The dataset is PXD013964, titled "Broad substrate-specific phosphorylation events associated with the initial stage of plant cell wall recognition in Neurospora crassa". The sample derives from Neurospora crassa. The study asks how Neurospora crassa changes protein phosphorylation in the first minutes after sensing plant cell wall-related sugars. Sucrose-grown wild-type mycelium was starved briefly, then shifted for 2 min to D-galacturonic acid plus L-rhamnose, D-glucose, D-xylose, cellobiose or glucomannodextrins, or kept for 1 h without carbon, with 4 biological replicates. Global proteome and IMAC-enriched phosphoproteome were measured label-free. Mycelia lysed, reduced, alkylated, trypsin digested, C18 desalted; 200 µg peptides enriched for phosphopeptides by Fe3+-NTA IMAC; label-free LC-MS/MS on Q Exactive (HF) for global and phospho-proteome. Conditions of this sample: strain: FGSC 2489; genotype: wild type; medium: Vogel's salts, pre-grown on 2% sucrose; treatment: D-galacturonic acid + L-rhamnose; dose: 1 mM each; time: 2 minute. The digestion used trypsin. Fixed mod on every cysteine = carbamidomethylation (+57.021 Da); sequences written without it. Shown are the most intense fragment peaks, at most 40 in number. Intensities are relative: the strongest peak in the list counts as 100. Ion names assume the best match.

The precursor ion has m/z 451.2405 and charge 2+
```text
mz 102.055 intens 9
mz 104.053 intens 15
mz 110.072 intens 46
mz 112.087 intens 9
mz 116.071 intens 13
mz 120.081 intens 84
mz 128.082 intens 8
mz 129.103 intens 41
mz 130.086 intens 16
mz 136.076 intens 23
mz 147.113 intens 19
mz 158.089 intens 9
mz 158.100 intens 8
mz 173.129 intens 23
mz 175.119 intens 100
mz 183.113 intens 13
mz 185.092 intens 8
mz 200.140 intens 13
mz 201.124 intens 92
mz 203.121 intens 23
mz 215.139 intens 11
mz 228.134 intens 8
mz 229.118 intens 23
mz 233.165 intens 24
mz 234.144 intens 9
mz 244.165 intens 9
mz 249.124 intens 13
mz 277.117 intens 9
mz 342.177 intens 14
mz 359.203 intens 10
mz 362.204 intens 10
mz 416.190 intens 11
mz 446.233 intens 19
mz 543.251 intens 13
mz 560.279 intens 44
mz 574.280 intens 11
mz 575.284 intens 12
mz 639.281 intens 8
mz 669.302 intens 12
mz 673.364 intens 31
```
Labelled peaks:
- 175.119: y1
- 359.203: y3
- 446.233: y4
- 560.279: y5
- 673.364: y6
- 229.118: b2
- 342.177: y3-NH3
- 543.251: y5-NH3
- 201.124: a2
- 112.087: imm. R-NH3
Leading candidate: DLLNSPSR
Certainty: confident
Mods: none | Intensity explained: 41% | Bond coverage: 5 of 7 | Order not shown by the fragments: D1-L2, P6-S7